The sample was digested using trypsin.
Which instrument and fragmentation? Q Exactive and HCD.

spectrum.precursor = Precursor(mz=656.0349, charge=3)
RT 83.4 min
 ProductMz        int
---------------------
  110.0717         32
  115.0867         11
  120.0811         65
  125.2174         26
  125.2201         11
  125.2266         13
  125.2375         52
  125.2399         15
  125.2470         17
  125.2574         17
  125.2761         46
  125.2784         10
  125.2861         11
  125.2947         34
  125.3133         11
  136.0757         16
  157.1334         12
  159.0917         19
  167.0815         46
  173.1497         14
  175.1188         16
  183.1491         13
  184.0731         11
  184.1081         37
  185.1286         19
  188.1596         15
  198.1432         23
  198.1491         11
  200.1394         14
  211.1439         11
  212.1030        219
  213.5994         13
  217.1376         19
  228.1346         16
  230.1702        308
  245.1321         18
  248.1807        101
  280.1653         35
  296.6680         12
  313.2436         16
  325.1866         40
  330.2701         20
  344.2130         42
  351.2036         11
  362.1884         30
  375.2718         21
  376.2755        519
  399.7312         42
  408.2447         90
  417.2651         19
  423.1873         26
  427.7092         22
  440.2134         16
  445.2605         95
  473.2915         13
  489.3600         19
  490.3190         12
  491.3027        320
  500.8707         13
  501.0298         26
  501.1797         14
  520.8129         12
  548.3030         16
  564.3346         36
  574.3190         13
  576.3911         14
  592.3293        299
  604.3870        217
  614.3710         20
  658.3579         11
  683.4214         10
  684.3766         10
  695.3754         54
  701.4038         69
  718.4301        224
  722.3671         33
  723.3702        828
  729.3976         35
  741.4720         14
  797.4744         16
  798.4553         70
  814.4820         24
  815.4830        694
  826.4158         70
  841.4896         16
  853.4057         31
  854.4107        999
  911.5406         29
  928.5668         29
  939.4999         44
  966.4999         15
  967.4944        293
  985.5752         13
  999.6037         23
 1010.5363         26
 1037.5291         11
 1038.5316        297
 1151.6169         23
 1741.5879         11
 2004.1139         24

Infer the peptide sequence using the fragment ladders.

The precursor is at m/z 656.0349, its charge is 3+, and its neutral mass is 1965.083 Da.

y ions, from the C-terminus, starting at water plus a proton (19.018):
y1 376.2755: +357.2577 = K(+229.16)
y2 491.3027: +115.0272 = D
y3 604.3870: +113.0843 = L/I
y4 718.4301: +114.0431 = N
y5 815.4830: +97.0529 = P
y6 928.5668: +113.0838 = L/I
y7 999.6037: +71.0369 = A
Subtracting the last y ion from MH+: 966.49 = unidentified residues

The b series is read from the N-terminus and starts from a proton (1.007):
b1 344.2130: +343.2057 = N with the terminal +229.16
b2 445.2605: +101.0475 = T
b3 592.3293: +147.0688 = F
b4 723.3702: +131.0409 = M
b5 854.4107: +131.0405 = M
b6 967.4944: +113.0837 = L/I
b7 1038.5316: +71.0372 = A
b8 1151.6169: +113.0853 = L/I

The peptide [TMT6plex]-NTFMMIALPNLDK[TMT6plex] is the match, with a theoretical mass of 1965.083 Da. Note that the steps do not separate L from I.

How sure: confident
Assigned peaks: imm F 120.08; IA-CO internal 157.13; LP-CO internal 183.15; PN-CO internal 184.11; IA internal 185.13; NL-CO internal 200.14; LP internal 211.14; PN internal 212.10; MI-CO internal 217.14; NL internal 228.13; cleaved tag 230.17; MI internal 245.13; LPN internal 325.19; b1 344.21; y4-NH3^2 351.20; y1 376.28; y5-NH3^2 399.73; y5^2 408.24; a2 417.27; PNLD internal 440.21; b2 445.26; y2-H2O 473.29; y2 491.30; a3 564.33; b3-H2O 574.32; b3 592.33; y3 604.39; a4 695.38; y4-NH3 701.40; y4 718.43; b4 723.37; y5-H2O 797.47; y5-NH3 798.46; y5 815.48; a5 826.42; b5 854.41; y6-NH3 911.54; y6 928.57; a6 939.50; b6 967.49; y7 999.60; a7 1010.54; b7 1038.53; b8 1151.62